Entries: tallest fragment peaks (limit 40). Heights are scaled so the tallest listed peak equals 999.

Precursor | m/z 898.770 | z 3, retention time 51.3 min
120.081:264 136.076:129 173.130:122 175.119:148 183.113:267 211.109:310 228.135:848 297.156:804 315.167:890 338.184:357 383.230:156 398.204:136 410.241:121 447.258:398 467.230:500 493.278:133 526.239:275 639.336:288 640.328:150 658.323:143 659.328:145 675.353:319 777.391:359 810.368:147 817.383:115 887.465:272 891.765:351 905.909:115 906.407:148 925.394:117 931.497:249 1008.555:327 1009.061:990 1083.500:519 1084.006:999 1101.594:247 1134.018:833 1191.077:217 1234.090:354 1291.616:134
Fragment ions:
175.12: y1 +R
338.18: y2 +Y
467.23: y3 +E
810.37: y6 +EVD
925.39: y7 +D
905.91: y14++
1083.50: y18++
1134.02: y19++ +T
1234.09: y21++ +SL
228.14: b2 +IN
315.17: b3 +S
211.11: b2-NH3
297.16: b3-H2O
410.24: b4-H2O
640.33: b7-NH3
120.08: F immonium
136.08: Y immonium
906.41: y14++ M+1
1084.01: y18++ M+1
Peptide: INSLTGANITVYHTFHDEVDEYR [90%]
Matched intensity: 58%
Species: Homo sapiens
Measured neutral mass: 2693.288 Da

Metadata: organism=Homo sapiens. Digestion was done with trypsin. Ions fragmented via HCD.